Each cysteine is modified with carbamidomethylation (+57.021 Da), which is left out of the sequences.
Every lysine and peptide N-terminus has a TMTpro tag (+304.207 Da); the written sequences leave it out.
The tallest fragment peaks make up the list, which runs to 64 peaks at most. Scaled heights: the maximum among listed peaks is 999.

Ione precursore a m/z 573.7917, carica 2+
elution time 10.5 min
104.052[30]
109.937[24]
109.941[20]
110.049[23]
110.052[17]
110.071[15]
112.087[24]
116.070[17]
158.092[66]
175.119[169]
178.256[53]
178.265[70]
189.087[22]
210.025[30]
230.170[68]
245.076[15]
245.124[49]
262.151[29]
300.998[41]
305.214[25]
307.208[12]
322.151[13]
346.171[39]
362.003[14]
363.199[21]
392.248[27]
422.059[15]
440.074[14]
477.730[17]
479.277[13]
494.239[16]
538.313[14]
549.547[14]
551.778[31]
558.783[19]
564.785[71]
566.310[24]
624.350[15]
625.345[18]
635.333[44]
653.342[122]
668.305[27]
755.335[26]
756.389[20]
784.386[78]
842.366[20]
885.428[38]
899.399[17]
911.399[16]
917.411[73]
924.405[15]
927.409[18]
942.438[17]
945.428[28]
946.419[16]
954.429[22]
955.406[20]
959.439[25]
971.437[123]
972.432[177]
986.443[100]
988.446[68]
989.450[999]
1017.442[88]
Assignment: SSSSMTSR 99%
Theoretical neutral mass: 1145.5671 Da | Precursor error: +1.5 ppm | Share of listed intensity explained: 29% | Cleavages seen: 7 of 7 | Source protein: Desmin (Des, P31001) | Protein's organism: Mus musculus | Measured neutral mass: 1145.569 Da | Residues the ladder does not order: none
Ion assignments:
ion	m/z
Imm-M	104.052
Imm-R-NH3	112.087
y1-NH3+	158.092
y1+	175.119
y2-NH3+	245.124
y2+	262.151
intact tag	305.214
y3-NH3+	346.171
y3+	363.199
b1+	392.248
b2+	479.277
y4+	494.239
a3+	538.313
p-H2O++	564.785
b3+	566.310
a4+	625.345
b4-H2O+	635.333
b4+	653.342
y6+	668.305
y7+	755.335
a5+	756.389
b5+	784.386
b6+	885.428

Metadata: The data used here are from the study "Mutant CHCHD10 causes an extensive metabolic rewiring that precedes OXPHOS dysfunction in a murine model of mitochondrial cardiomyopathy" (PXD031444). Organism: Mus musculus. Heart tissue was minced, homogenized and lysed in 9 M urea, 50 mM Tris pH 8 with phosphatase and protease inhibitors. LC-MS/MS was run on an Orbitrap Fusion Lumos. Conditions of this sample: material: heart. Protein digestion was performed with trypsin. MS/MS on Orbitrap Fusion Lumos, fragmentation by HCD.